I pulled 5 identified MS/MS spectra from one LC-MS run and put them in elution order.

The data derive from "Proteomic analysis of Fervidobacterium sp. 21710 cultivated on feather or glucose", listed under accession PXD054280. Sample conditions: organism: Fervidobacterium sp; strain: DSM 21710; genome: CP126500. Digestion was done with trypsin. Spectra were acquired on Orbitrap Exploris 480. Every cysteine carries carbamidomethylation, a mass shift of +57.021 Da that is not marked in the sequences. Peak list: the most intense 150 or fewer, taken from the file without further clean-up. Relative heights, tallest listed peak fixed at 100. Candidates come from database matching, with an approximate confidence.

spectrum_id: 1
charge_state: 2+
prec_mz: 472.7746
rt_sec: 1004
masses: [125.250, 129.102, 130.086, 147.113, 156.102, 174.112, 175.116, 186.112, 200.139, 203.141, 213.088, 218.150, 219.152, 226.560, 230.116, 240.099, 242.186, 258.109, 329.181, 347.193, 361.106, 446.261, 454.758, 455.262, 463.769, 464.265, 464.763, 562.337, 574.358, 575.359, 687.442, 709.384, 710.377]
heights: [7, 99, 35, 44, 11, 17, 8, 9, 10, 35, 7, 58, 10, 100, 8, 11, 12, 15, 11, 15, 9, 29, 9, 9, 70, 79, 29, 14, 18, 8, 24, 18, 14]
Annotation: 147.113 [y1], 218.150 [y2], 347.193 [y3], 446.261 [y4], 574.358 [y5], 687.442 [y6], 258.109 [b2], 129.102 [y1-H2O], 130.086 [y1-NH3], 200.139 [y2-H2O], 329.181 [y3-H2O], 240.099 [b2-H2O], 709.384 [b6-H2O], 710.377 [b6-NH3], 230.116 [a2], 463.769 [precursor-H2O²⁺], 464.265 [precursor-NH3²⁺], 242.186 [int LK], 219.152 [y2 iso1], 464.763 [precursor-NH3²⁺ iso1], 575.359 [y5 iso1]
Possible peptides:
1. QELKVEAK, firm
Theoretical neutral mass: 943.5338 Da; Intensity explained: 72%; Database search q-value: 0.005; Stretches of unproven order: Q1-E2

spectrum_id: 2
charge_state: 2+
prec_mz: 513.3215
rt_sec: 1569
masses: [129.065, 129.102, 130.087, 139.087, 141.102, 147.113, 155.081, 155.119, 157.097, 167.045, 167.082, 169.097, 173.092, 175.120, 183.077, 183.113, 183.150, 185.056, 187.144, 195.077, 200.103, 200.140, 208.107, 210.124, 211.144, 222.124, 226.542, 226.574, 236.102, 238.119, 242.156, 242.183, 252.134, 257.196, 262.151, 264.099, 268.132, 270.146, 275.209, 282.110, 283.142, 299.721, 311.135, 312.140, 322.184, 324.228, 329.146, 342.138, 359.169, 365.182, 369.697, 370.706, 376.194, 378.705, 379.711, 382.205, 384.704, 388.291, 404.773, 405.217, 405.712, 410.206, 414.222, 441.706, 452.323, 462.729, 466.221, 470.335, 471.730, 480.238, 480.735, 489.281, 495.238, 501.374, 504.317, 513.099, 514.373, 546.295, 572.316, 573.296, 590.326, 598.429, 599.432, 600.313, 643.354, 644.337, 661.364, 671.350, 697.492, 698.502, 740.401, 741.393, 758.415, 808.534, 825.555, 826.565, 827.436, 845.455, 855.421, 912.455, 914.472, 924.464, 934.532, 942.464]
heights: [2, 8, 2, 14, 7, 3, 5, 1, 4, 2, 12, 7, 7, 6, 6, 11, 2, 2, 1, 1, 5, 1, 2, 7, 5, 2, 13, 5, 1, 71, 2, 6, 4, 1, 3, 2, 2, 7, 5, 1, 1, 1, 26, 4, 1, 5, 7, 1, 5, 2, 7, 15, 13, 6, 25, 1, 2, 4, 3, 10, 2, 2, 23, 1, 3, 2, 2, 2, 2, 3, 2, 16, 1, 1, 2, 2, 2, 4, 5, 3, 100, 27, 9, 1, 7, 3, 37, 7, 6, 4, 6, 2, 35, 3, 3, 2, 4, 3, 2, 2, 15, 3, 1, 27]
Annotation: 147.113 [y1], 275.209 [y2], 388.291 [y3], 501.374 [y4], 598.429 [y5], 299.721 [y5²⁺], 697.492 [y6], 825.555 [y7], 329.146 [b3], 129.102 [y1-H2O], 130.087 [y1-NH3], 257.196 [y2-H2O], 808.534 [y7-NH3], 404.773 [y7-NH3²⁺], 183.077 [b2-H2O], 311.135 [b3-H2O], 410.206 [b4-H2O], 173.092 [a2], 504.317 [precursor-H2O²⁺], 312.140 [b3-H2O iso1], 599.432 [y5 iso1], 698.502 [y6 iso1], 826.565 [y7 iso1]
Possible peptides:
1. EAQVPILKK, good
Theoretical neutral mass: 1024.6281 Da; Intensity explained: 18%; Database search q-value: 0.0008; Stretches of unproven order: E1-A2

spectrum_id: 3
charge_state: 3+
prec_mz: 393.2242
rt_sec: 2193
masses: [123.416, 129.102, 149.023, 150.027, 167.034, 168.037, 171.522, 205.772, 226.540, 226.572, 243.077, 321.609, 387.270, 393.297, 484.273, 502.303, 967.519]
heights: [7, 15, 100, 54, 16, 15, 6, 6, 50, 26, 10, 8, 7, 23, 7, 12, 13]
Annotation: 387.270 [y3], 502.303 [y4], 967.519 [y8], 484.273 [y8²⁺]
Possible peptides:
1. IPSSYKDVIR, good
Theoretical neutral mass: 1176.6503 Da; Intensity explained: 10%; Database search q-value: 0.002; Stretches of unproven order: I1-P2, S3-K6, V8-R10

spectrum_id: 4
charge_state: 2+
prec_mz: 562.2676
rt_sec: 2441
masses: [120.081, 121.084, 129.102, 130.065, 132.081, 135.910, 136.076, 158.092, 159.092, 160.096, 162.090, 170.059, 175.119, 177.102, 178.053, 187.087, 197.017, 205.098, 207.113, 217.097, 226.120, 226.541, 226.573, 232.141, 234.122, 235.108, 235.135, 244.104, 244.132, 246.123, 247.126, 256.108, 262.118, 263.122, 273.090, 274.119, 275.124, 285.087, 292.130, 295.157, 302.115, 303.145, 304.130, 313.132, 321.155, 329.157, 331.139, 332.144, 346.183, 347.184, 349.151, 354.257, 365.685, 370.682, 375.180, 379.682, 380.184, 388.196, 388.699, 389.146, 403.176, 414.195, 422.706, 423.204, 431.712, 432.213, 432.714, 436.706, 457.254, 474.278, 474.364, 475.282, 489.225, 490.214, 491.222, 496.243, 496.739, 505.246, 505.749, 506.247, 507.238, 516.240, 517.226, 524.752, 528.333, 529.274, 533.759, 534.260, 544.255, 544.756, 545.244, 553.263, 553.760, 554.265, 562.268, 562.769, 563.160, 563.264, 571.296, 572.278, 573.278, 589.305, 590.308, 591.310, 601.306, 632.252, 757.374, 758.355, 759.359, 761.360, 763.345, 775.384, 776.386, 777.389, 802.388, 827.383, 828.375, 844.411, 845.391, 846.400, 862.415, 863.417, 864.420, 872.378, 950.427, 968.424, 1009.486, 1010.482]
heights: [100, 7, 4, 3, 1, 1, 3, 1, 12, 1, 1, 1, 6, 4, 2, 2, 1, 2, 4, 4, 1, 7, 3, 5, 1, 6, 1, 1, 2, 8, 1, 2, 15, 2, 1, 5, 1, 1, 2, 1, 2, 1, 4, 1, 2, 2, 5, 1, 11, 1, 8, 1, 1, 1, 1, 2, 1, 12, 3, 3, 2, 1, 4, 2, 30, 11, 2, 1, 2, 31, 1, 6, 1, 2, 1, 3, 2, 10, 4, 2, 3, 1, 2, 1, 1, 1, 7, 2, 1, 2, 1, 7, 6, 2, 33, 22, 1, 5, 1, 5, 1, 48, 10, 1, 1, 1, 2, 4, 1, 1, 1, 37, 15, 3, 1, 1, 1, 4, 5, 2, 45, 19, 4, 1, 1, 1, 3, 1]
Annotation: 175.119 [y1], 232.141 [y2], 346.183 [y3], 474.278 [y4], 589.305 [y5], 295.157 [y5²⁺], 775.384 [y6], 388.196 [y6²⁺], 862.415 [y7], 431.712 [y7²⁺], 1009.486 [y8], 505.246 [y8²⁺], 533.759 [y9²⁺], 262.118 [b3], 349.151 [b4], 158.092 [y1-NH3], 329.157 [y3-NH3], 457.254 [y4-NH3], 571.296 [y5-H2O], 572.278 [y5-NH3], 757.374 [y6-H2O], 758.355 [y6-NH3], 379.682 [y6-NH3²⁺], 844.411 [y7-H2O], 845.391 [y7-NH3], 422.706 [y7-H2O²⁺], 496.243 [y8-H2O²⁺], 524.752 [y9-H2O²⁺], 331.139 [b4-H2O], 632.252 [b6-H2O], 234.122 [a3], 321.155 [a4], 553.263 [precursor-H2O²⁺], 562.268 [precursor²⁺], 177.102 [int GF-CO], 205.098 [int GF], 207.113 [int FS-CO], 217.097 [int FS-H2O], 235.108 [int FS], 246.123 [int SW-CO], 256.108 [int SW-H2O], 274.119 [int SW], 292.130 [int GFS], 302.115 [int WD], 389.146 [int SWD], 544.255 [int WDKN], 120.081 [imm. F], 159.092 [imm. W], 121.084 [imm. F iso1], 160.096 [imm. W iso1], 247.126 [int SW-CO iso1], 263.122 [b3 iso1], 275.124 [int SW iso1], 332.144 [b4-H2O iso1], 347.184 [y3 iso1], 380.184 [y6-NH3²⁺ iso1], 388.699 [y6²⁺ iso1], 423.204 [y7-H2O²⁺ iso1], 432.213 [y7²⁺ iso1], 432.714 [y7²⁺ iso2], 475.282 [y4 iso1], 505.749 [y8²⁺ iso1], 506.247 [y8²⁺ iso2], 534.260 [y9²⁺ iso1], 553.760 [precursor-H2O²⁺ iso1], 554.265 [precursor-H2O²⁺ iso2], 562.769 [precursor²⁺ iso1], 573.278 [y5-NH3 iso1], 590.308 [y5 iso1], 591.310 [y5 iso2], 759.359 [y6-NH3 iso1], 776.386 [y6 iso1], 777.389 [y6 iso2], 846.400 [y7-NH3 iso1], 863.417 [y7 iso1], 864.420 [y7 iso2], 1010.482 [y8 iso1]
Possible peptides:
1. GGFSWDKNGR, firm
Theoretical neutral mass: 1122.5207 Da; Intensity explained: 89%; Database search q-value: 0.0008; Stretches of unproven order: none

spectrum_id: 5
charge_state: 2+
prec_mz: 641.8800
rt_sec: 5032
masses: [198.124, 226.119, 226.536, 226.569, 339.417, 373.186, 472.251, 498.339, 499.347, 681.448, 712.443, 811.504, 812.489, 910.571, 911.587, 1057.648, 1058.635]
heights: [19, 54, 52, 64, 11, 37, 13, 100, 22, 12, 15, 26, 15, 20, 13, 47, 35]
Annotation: 498.339 [y4], 712.443 [y6], 811.504 [y7], 910.571 [y8], 1057.648 [y9], 226.119 [b2], 373.186 [b3], 472.251 [b4], 198.124 [a2], 499.347 [y4 iso1]
Possible peptides:
1. PQFVVVDPLLR, firm
Theoretical neutral mass: 1281.7445 Da; Intensity explained: 63%; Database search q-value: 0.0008; Stretches of unproven order: P1-Q2, V6-D7, P8-R11